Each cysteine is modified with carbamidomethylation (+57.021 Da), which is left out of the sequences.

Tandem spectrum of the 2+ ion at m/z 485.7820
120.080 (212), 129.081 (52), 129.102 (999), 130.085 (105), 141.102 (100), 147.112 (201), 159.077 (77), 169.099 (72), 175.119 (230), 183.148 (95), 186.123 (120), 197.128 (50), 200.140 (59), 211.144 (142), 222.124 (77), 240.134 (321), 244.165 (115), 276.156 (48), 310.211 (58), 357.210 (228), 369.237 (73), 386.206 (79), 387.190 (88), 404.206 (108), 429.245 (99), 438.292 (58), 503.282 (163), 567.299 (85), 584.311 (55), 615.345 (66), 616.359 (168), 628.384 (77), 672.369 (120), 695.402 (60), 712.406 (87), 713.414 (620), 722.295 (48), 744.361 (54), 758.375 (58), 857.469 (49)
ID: EKPLVQEK (0.99)
Mods: none
Elemental formula: C43H75N11O14
Theoretical neutral mass: 969.5495 Da
Bonds covered: 6 of 7
Taxon: Mus musculus
Ion assignments:
| m/z | ion |
|---|---|
| 147.112 | y1+ |
| 276.156 | y2+ |
| 404.206 | y3+ |
| 503.282 | y4+ |
| 616.359 | y5+ |
| 713.414 | y6+ |
| 357.210 | y6++ |
| 695.402 | b6+ |
| 129.102 | y1-H2O+ |
| 130.085 | y1-NH3+ |
| 386.206 | y3-H2O+ |
| 387.190 | y3-NH3+ |
| 240.134 | b2-H2O+ |
| 310.211 | int PLV |

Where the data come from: The sample was obtained from Mus musculus. The study asks how amino acids regulate ammonia removal and shows that SIRT4 removes lysine carbamylation from ornithine transcarbamylase (OTC K307) to inactivate it. These two runs are carbamyl-lysine-enriched peptide analyses of mouse liver, used to screen for carbamylated proteins. Sample conditions: material: liver; extract: carbamyl-lysine peptide immunoenrichment. The protein sample was treated with trypsin for digestion. These are HCD spectra acquired on Orbitrap Fusion Lumos.